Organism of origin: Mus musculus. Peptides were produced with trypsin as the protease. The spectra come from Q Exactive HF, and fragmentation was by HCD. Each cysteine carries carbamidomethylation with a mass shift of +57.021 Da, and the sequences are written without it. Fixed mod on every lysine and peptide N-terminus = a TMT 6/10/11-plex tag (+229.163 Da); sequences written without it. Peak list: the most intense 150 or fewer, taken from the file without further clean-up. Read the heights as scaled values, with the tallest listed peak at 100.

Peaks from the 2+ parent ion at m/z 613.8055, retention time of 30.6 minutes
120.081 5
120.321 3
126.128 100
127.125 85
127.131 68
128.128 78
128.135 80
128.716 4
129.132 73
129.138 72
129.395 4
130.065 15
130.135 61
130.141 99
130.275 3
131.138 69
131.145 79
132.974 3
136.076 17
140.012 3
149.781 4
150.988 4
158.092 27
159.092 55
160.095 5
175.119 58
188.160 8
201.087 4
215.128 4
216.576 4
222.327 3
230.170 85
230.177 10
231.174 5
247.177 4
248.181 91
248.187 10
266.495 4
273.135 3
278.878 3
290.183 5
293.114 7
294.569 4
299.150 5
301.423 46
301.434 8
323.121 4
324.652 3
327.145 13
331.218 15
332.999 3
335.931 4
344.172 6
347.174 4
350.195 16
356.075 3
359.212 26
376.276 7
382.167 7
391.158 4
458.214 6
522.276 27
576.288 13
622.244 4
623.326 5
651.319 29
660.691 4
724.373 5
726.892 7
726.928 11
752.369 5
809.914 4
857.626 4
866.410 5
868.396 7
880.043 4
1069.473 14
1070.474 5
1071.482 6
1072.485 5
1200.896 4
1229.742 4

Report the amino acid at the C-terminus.
R, arginine.

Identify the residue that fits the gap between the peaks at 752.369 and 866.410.
The distance between the peaks is 114.041, which fits the residue mass of asparagine (N), 114.043.

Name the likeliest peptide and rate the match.
1. EYETNWR | strong

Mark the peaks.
[(126.13, "tag reporter"), (127.13, "tag reporter"), (127.13, "tag reporter"), (128.13, "tag reporter"), (128.14, "tag reporter"), (129.13, "tag reporter"), (129.14, "tag reporter"), (130.14, "tag reporter"), (130.14, "tag reporter"), (131.14, "tag reporter"), (131.15, "tag reporter"), (136.08, "immonium Y"), (158.09, "y1-NH3"), (159.09, "immonium W"), (160.10, "immonium W isotope"), (175.12, "y1"), (230.17, "whole tag"), (231.17, "whole tag isotope"), (331.22, "a1"), (344.17, "y2-NH3"), (359.21, "b1"), (458.21, "y3-NH3"), (522.28, "b2"), (576.29, "y4"), (623.33, "a3"), (651.32, "b3"), (724.37, "a4"), (752.37, "b4"), (866.41, "b5"), (868.40, "y6")]

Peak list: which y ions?
y1, y4 and y6.

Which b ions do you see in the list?
b1, b2, b3, b4 and b5.

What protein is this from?
Selenocysteine insertion sequence-binding protein 2-like (Secisbp2l, Q6A098), residues 868 to 874.

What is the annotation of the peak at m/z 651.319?
Peak at m/z 651.319, assigned b3: the first 3 residues (EYE), charge 1+.